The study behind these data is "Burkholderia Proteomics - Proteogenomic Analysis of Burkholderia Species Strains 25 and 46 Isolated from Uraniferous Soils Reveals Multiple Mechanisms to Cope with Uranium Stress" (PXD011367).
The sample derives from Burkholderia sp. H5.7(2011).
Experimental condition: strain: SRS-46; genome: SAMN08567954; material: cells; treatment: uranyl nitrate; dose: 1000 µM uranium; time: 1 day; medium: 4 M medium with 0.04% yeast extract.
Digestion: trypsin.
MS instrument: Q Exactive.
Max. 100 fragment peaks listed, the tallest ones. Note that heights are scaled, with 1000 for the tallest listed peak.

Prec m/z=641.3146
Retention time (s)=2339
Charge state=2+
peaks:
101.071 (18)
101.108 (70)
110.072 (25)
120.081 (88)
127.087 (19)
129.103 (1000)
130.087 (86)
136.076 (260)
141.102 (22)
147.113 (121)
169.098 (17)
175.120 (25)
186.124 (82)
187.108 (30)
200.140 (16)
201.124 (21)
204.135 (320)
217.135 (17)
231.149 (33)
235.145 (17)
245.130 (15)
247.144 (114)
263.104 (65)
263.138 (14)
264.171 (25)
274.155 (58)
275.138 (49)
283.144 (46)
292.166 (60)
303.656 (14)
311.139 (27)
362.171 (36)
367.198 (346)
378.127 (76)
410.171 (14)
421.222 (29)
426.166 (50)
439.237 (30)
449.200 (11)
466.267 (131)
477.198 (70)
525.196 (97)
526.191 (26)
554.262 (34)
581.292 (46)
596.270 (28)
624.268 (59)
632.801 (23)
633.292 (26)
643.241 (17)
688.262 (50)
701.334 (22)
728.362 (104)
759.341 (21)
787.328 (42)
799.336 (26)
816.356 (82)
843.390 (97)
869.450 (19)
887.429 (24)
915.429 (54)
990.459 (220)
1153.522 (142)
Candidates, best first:
  KYFDFDVYGK (near certain, 99%)
Error: +5.4 ppm; Intensity explained: 85%
Matched peaks: 147.11 is y1 | 204.14 is y2 | 367.20 is y3 | 466.27 is y4 | 581.29 is y5 | 728.36 is y6 | 843.39 is y7 | 990.46 is y8 | 1153.52 is y9 | 292.17 is b2 | 439.24 is b3 | 554.26 is b4 | 701.33 is b5 | 816.36 is b6 | 915.43 is b7 | 129.10 is y1-H2O | 130.09 is y1-NH3 | 186.12 is y2-H2O | 187.11 is y2-NH3 | 274.16 is b2-H2O | 275.14 is b2-NH3 | 421.22 is b3-H2O | 799.34 is b6-NH3 | 101.11 is a1 | 264.17 is a2 | 887.43 is a7 | 632.80 is precursor-NH3++ | 235.15 is VY-CO internal | 263.10 is FD internal | 263.14 is VY internal | 283.14 is YF-CO internal | 311.14 is YF internal | 362.17 is FDV internal | 410.17 is FDF internal | 426.17 is YFD internal | 477.20 is DFDV internal | 525.20 is FDFD internal | 120.08 is immonium F | 136.08 is immonium Y